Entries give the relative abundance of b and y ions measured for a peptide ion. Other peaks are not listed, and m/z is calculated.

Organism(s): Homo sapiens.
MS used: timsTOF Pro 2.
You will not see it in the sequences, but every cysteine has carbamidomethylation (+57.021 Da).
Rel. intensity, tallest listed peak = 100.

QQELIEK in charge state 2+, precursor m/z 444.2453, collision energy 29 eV
> 276.155 (71) y2
> 386.167 (55) b3
> 389.239 (48) y3
> 499.251 (10) b4
> 502.324 (18) y4
> 612.335 (9) b5
> 631.366 (100) y5
> 759.425 (8) y6

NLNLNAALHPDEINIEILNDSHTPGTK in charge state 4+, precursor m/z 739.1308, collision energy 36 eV
> 228.134 (24) b2
> 305.182 (11) y3
> 342.177 (15) b3
> 402.235 (100) y4
> 421.704 (20) y8++
> 455.261 (17) b4
> 478.725 (20) y9++
> 503.282 (43) y5
> 535.267 (10) y10++
> 569.304 (17) b5
> 587.304 (10) b11++
> 591.809 (19) y11++
> 640.341 (15) y6
> 651.826 (25) b12++
> 656.331 (26) y12++
> 708.367 (16) b13++
> 712.873 (16) y13++
> 727.373 (18) y7
> 765.389 (11) b14++
> 769.894 (12) y14++
> 842.400 (13) y8
> 956.443 (18) y9
> 961.521 (11) b9
> 996.997 (19) y18++
> 1065.527 (15) y19++
> 1069.527 (18) y10
> 1122.069 (15) y20++
> 1182.611 (4) y11

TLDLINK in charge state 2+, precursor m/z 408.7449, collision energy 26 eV
> 261.156 (47) y2
> 330.166 (32) b3
> 374.240 (29) y3
> 443.250 (22) b4
> 487.324 (7) y4
> 602.351 (100) y5
> 715.435 (12) y6